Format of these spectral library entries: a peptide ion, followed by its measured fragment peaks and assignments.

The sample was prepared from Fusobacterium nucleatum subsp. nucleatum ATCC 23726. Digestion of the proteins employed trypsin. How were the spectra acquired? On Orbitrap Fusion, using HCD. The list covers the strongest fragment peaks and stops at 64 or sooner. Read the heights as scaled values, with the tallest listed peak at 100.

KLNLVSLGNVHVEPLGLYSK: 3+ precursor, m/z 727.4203
173.129 60 internal-SL-CO
173.454 35
175.119 16
183.113 27 internal-SL-H2O
183.150 15
187.145 18
197.165 21
200.140 45 internal-LN-CO
201.124 45 internal-SL
215.139 21
216.135 18 y2-H2O
224.176 18 b2-H2O
228.135 82 internal-LN
229.119 19 internal-VE
234.145 79 y2
237.135 14 internal-VH
242.187 19 b2
249.160 22
260.197 15
268.166 25 internal-PLG
294.182 22
296.198 14
311.208 15
327.203 19 internal-NLV
339.203 21 b3-NH3
341.219 23 internal-LNL
379.198 22 y3-H2O
381.250 17 internal-PLGL
397.209 65 y3
441.319 19
471.257 15
510.293 18 y4
528.278 15
540.387 18 a5
567.315 30 y5
568.383 20 b5
571.815 14 y10++
588.349 21 b11++
599.315 21
618.382 34
619.321 22
702.404 35 b13++
707.384 29
712.392 22
777.451 100 y7
781.446 30
806.939 23 y15++
835.983 19 b16++
836.428 20
855.409 15
870.469 29
882.494 45
888.484 29 y8-H2O
906.494 44 y8
935.496 14
939.562 28 b9
1005.559 45 y9
1038.630 39 b10
1113.535 15
1142.621 43 y10
1166.642 16
1188.603 23
1412.750 16 y13
1612.865 13 y15
Posterior probability: 0.99

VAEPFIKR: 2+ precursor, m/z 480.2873
102.055 10 imm E
110.071 5
120.081 15 imm F
129.102 32
130.086 11
136.076 12
143.118 44 a2
147.113 14
155.082 2
158.093 2 y1-NH3
159.113 2
171.113 53 b2
173.092 7 internal-AE-CO
175.119 32 y1
181.097 4
186.124 2
187.108 2
187.145 2
199.181 7
201.087 10 internal-AE
204.135 3
209.093 4
215.140 2
217.134 11 internal-PF-CO
223.156 2
233.165 5
242.187 4 internal-IK
243.182 2
245.129 16 internal-PF
249.124 2
251.151 3
254.151 2
262.141 2
272.161 2 a3
282.188 4 y4++
286.188 8 y2-NH3
300.156 3 b3
303.215 17 y2
310.177 8
319.162 3
328.167 2
330.714 34 y5++
355.199 2
358.214 5 internal-PFI
386.231 17 y6-H2O++
399.273 4 y3-NH3
416.299 19 y3
441.251 2
457.246 3
486.309 2 internal-PFIK
546.341 2 y4-NH3
558.294 4
563.368 28 y4
578.280 3
643.395 8 y5-NH3
660.422 100 y5
734.370 4
757.397 2
758.401 2
771.454 6 y6-H2O
772.445 2 y6-NH3
789.465 18 y6
829.449 4
860.502 20 y7
Posterior probability: 0.99

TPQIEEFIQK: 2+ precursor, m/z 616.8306
120.081 44 imm F
129.102 100 y1-H2O
130.086 36 y1-NH3
136.076 49
143.118 21
147.113 58 y1
157.134 53
159.092 31
166.114 12
169.134 15
171.113 77 a2
175.119 24
181.097 13 b2-H2O
185.129 21
197.129 26
198.124 13
199.108 26 b2
199.181 18
214.155 14
215.139 13
217.137 17
226.119 66
240.135 24
242.150 38
243.134 14
244.166 17
257.161 34 y2-H2O
258.145 67 y2-NH3
259.093 21
260.197 19
275.172 37 y2
284.197 33
294.182 15
312.193 15
327.167 22 b3
331.221 15
339.203 17 internal-PQI
346.125 17
372.177 13 internal-IEE
388.256 26 y3
406.162 21 internal-EEF
438.235 18
446.260 18
468.246 16 internal-PQIE
483.209 16
508.775 17 y8-H2O++
519.246 20 internal-IEEF
535.325 20 y4
561.287 21
566.307 14 y9++
571.383 26
597.291 13 internal-PQIEE
629.296 14
664.368 20 y5
674.372 13
698.338 14 b6
715.437 39
744.359 12 internal-PQIEEF
793.411 37 y6
878.500 39
906.495 41 y7
949.537 37
1017.529 21 y8-NH3
1034.551 16 y8
Posterior probability: 0.99

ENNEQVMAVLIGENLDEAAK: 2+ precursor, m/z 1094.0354
173.449 16
173.458 10
183.113 8
183.149 8
200.140 21 y2-H2O
211.144 7
216.098 8 a2
218.150 13 y2
226.083 22 b2-H2O
228.135 20 internal-QV
229.094 8 internal-NN
244.093 40 b2
245.077 8 internal-DE
258.109 12 internal-EQ
284.197 8 internal-AVL
289.188 17 y3
301.115 13 internal-GEN
302.154 14 internal-VMA
316.114 8 internal-DEA
323.099 19
340.126 31 b3-H2O
341.110 20 b3-NH3
354.141 9 internal-NEQ-H2O
357.178 9 internal-EQV
358.137 19 b3
372.152 19 internal-NEQ
400.220 11 y4-H2O
414.199 13 internal-IGEN
415.238 9 internal-MAVL
418.231 25 y4
434.132 9
452.143 18
469.169 42 b4-H2O
470.154 10 b4-NH3
486.196 13 internal-NNEQ
487.180 15 b4
504.205 8
527.283 11
529.227 8
533.258 29 y5
562.191 8
580.202 16
581.190 9
597.230 16 b5-H2O
598.214 15 b5-NH3
614.372 8
615.239 9 b5
646.343 18 y6
679.271 11
680.258 12
696.297 30 b6-H2O
697.288 20
714.309 11 b6
729.309 12
760.385 30 y7
889.428 15 y8
899.363 11 b8-NH3
946.450 100 y9
1059.534 48 y10
1172.619 65 y11
1271.686 30 y12
1342.724 33 y13
1473.766 36 y14
1572.833 12 y15
Posterior probability: 0.99

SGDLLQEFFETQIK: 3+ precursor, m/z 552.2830
145.061 12 b2
147.113 18 y1
173.453 55
195.076 7
199.181 11 internal-LL-CO
201.124 11 internal-DL-CO
213.087 11
227.176 11 internal-LL
229.119 6 internal-DL
230.114 32 internal-TQ
231.114 8
240.098 10 internal-QE-H2O
241.082 15
242.150 16 internal-LQ
249.124 21 internal-EF-CO
258.109 16 internal-QE
260.088 100 b3
260.197 26 y2
267.150 15 internal-FF-CO
277.119 27 internal-EF
286.140 9 internal-GDL
295.144 9 internal-FF
323.136 7
328.151 17
341.146 18 internal-ETQ-H2O
345.178 24 a4
355.162 9 b4-H2O
359.157 15 internal-ETQ
360.156 10 internal-FET-H2O
370.246 9 y3-H2O
371.230 18 y3-NH3
373.173 45 b4
377.184 6
378.167 7 internal-FET
383.212 6 y6++
388.149 8
388.257 13 y3
395.193 6
424.187 7 internal-EFF
440.252 9
441.235 7
458.262 15 a5
468.246 18 b5-H2O
474.304 7
484.205 7
486.257 25 b5
488.216 9
489.304 59 y4
500.165 9
506.226 11 internal-FETQ
600.337 16 y5-H2O
614.316 12 b6
618.348 60 y5
658.423 6
659.315 10
660.318 11
725.348 7 b7-H2O
743.360 10 b7
747.408 6 y6-H2O
765.416 71 y6
912.485 27 y7
984.465 6
1023.520 6 y8-H2O
1041.528 10 y8
Posterior probability: 0.99